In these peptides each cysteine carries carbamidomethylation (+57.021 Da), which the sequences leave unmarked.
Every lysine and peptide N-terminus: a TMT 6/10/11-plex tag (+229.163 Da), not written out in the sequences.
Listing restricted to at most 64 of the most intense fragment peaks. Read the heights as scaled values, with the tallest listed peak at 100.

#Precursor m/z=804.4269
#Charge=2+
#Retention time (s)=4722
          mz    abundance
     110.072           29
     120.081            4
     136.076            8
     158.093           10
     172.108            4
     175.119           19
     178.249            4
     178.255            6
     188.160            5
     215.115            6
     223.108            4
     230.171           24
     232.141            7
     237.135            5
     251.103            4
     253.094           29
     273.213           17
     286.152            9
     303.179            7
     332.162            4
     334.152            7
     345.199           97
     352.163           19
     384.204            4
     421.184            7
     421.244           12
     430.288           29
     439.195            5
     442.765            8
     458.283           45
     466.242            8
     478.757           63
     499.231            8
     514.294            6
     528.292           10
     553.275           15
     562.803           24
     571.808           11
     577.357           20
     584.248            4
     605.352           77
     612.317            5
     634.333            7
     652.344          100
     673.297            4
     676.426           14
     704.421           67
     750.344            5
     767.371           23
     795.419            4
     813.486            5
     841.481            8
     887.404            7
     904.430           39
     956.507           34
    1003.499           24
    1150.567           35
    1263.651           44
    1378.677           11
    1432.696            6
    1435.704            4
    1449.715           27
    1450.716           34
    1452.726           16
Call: DIFVHDVSYAGR (prob. 99%)
Modified residues: only the fixed ones | Elemental formula: C70[13C]4H111N18[15N]O21 | Matched intensity: 84% | Backbone bonds with an ion: 11 of 11 | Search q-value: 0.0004 | From protein: Peptidase M24 (Dhaf_4587, B8FWU0) | Location: 156-167 | Order taken from the database: none
Annotation: 175.119 (y1) | 232.141 (y2) | 303.179 (y3) | 466.242 (y4) | 553.275 (y5) | 652.344 (y6) | 767.371 (y7) | 904.430 (y8) | 1003.499 (y9) | 1150.567 (y10) | 1263.651 (y11) | 345.199 (b1) | 458.283 (b2) | 605.352 (b3) | 704.421 (b4) | 841.481 (b5) | 956.507 (b6) | 478.757 (b6^2) | 528.292 (b7^2) | 571.808 (b8^2) | 158.093 (y1-NH3) | 215.115 (y2-NH3) | 286.152 (y3-NH3) | 634.333 (y6-H2O) | 750.344 (y7-NH3) | 887.404 (y8-NH3) | 562.803 (b8-H2O^2) | 430.288 (a2) | 577.357 (a3) | 676.426 (a4) | 813.486 (a5) | 795.419 (p-H2O^2) | 223.108 (int(SY-CO)) | 237.135 (int(VH)) | 251.103 (int(SY)) | 253.094 (int(HD)) | 352.163 (int(VHD)) | 384.204 (int(FVH)) | 439.195 (int(HDVS)) | 499.231 (int(FVHD)) | 110.072 (immonium H) | 120.081 (immonium F) | 136.076 (immonium Y) | 230.171 (cleaved tag)

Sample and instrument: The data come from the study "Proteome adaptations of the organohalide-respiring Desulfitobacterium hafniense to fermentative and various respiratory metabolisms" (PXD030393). The sample was sourced from Desulfitobacterium hafniense DCB-2. The sample: strain: DCB-2; material: cells; extract: OFF-Gel peptide fraction; fraction: 04. Proteolytic enzyme: trypsin. Which instrument and fragmentation? Orbitrap Fusion Lumos and HCD.